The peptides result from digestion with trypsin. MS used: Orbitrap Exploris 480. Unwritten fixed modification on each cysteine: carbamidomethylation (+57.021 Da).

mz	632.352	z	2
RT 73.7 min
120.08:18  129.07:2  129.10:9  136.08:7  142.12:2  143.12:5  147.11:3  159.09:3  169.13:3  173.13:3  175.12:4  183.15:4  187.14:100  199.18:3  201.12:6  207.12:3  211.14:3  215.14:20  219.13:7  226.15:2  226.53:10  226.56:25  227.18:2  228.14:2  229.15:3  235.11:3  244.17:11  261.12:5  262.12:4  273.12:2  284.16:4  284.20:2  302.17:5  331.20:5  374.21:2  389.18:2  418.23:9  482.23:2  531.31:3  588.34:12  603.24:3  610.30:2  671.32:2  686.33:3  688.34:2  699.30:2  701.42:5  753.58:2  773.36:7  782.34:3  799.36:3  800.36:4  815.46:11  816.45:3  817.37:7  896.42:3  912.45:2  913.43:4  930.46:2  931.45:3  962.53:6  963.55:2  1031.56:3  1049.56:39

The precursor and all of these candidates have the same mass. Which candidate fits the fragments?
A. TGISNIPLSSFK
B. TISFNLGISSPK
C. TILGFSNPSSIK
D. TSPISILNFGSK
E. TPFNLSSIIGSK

Choose B, TISFNLGISSPK.

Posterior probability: 99%
Fragment ions: imm. F at 120.08, y1-H2O+ at 129.10, y1+ at 147.11, int IS-CO at 173.13, a2+ at 187.14, int IS at 201.12, b2+ at 215.14, y2-H2O+ at 226.15, int NL at 228.14, int SF at 235.11, y2+ at 244.17, int FN at 262.12, b3-H2O+ at 284.16, int LGI at 284.20, b3+ at 302.17, y3+ at 331.20, y4+ at 418.23, y5+ at 531.31, y6+ at 588.34, y7+ at 701.42, y8+ at 815.46, y9+ at 962.53, y10-H2O+ at 1031.56, y10+ at 1049.56